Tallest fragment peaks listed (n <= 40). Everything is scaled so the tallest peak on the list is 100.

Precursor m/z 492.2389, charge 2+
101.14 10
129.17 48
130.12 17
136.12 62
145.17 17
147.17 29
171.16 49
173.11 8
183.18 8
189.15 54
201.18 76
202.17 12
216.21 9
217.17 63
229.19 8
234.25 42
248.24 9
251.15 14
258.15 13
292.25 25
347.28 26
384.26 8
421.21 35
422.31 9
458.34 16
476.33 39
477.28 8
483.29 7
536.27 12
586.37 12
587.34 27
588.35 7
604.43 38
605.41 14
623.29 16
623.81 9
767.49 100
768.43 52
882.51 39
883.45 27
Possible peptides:
1. TDYQEISK, probability 0.99
PTMs: none
Molecular formula: C42H66N10O17
Theoretical neutral mass: 982.4607 Da
Mass error: +2.5 ppm
Share of listed intensity explained: 68%
Bond coverage: 7 of 7
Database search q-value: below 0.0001
Order not fixed by the main ion series: none
Peak annotations: 129.17 -> y_1-H2O, 136.12 -> Imm-Y, 147.17 -> y_1, 189.15 -> a_2, 216.21 -> y_2-H2O, 217.17 -> b_2, 234.25 -> y_2, 347.28 -> y_3, 384.26 -> y_6^2+, 458.34 -> y_4-H2O, 476.33 -> y_4, 477.28 -> y_4 13C, 483.29 -> precursor-H2O^2+, 586.37 -> y_5-H2O, 587.34 -> y_5-NH3, 588.35 -> y_5-NH3 13C, 604.43 -> y_5, 605.41 -> y_5 13C, 767.49 -> y_6, 768.43 -> y_6 13C, 882.51 -> y_7, 883.45 -> y_7 13C

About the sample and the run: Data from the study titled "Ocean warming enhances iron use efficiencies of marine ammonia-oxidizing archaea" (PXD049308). Sample: Nitrosopumilus maritimus SCM1. Sample conditions: strain: SCM1; material: whole cells; medium: trace metal clean medium with 1 mM ammonia. Proteins were cut into peptides with trypsin. MS used: Orbitrap Fusion. MS2 resolution: low (0.5 m/z tolerance).